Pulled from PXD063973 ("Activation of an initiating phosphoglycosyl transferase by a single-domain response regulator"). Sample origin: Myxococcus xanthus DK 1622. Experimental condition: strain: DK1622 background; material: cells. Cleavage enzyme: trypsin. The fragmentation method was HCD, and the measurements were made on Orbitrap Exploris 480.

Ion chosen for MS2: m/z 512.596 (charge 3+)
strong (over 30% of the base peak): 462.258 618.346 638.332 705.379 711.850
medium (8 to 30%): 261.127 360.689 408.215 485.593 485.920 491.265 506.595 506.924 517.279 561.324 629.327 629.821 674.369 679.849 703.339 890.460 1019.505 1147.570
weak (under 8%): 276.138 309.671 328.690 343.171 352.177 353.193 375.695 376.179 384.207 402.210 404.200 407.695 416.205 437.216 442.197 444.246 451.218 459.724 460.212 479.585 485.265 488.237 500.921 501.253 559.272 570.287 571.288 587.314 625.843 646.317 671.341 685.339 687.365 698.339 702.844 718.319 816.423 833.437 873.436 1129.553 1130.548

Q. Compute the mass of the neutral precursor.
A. With 1.00728 as the proton mass, (m/z − 1.00728) × 3 = 1534.766 Da.

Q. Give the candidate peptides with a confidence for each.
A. {"LM(ox)KQEGQSGVSEVK": 0.99}

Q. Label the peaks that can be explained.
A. 261.127 [b2]; 276.138 [int M(ox)K]; 343.171 [b6-H2O^2]; 352.177 [b6^2]; 353.193 [y7^2]; 404.200 [int M(ox)KQ]; 407.695 [b7-NH3^2]; 408.215 [y8-H2O^2]; 416.205 [b7^2]; 437.216 [y9-NH3^2]; 444.246 [y4-H2O]; 459.724 [b8^2]; 462.258 [y4]; 488.237 [b9^2]; 491.265 [prec-CH4SO^3]; 501.253 [y10-H2O^2]; 506.595 [prec-H2O^3]; 506.924 [prec-NH3^3]; 517.279 [b4]; 561.324 [y5]; 618.346 [y6]; 629.327 [y12-H2O^2]; 629.821 [y12-NH3^2]; 638.332 [y12^2]; 646.317 [b5]; 679.849 [y13-CH4SO^2]; 685.339 [b6-H2O]; 687.365 [y7-H2O]; 702.844 [y13-H2O^2]; 703.339 [b6]; 705.379 [y7]; 711.850 [y13^2]; 816.423 [y8-NH3]; 833.437 [y8]; 873.436 [y9-NH3]; 890.460 [y9]; 1019.505 [y10]; 1129.553 [y11-H2O]; 1130.548 [y11-NH3]; 1147.570 [y11]

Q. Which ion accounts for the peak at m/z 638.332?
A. m/z 638.332 is identified as y12^2, representing the last 12 residues (KQEGQSGVSEVK), charge 2+.

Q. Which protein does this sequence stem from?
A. Isocitrate dehydrogenase [NADP] (icd, Q1D6J3), residues 407 to 420.

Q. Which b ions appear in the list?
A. b2, b4, b5, b6, b7, b8 and b9.